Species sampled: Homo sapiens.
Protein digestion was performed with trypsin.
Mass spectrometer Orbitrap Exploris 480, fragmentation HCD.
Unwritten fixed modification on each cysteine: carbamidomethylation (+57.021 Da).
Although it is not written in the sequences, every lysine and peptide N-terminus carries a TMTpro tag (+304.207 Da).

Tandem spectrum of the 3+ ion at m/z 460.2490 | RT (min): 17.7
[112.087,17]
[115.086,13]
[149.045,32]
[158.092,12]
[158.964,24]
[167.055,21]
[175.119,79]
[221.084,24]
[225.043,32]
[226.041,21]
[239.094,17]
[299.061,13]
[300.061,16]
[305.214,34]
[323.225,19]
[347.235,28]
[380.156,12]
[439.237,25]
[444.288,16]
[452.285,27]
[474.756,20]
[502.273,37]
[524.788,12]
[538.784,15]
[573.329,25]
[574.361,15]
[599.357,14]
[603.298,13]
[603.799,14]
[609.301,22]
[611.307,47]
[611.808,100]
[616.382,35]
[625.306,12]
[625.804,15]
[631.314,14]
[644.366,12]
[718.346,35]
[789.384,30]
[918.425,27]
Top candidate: RQ(deam)ASEAQQR - almost certain
Molecular formula: C49[13C]7H96N18[15N]2O20; Explained intensity: 38%; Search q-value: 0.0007; Source protein: Laminin subunit beta-2 (LAMB2, P55268); Protein positions: 1482-1490; Species: Homo sapiens; Measured neutral mass: 1377.725 Da
Peak identities: 112.087 immonium R-NH3, 158.092 y1-NH3, 175.119 y1, 305.214 tag ion, 439.237 b5++, 474.756 b6++, 502.273 y4, 538.784 b7++, 573.329 b2-NH3, 631.314 y5, 644.366 b3-NH3, 718.346 y6, 789.384 y7, 918.425 y8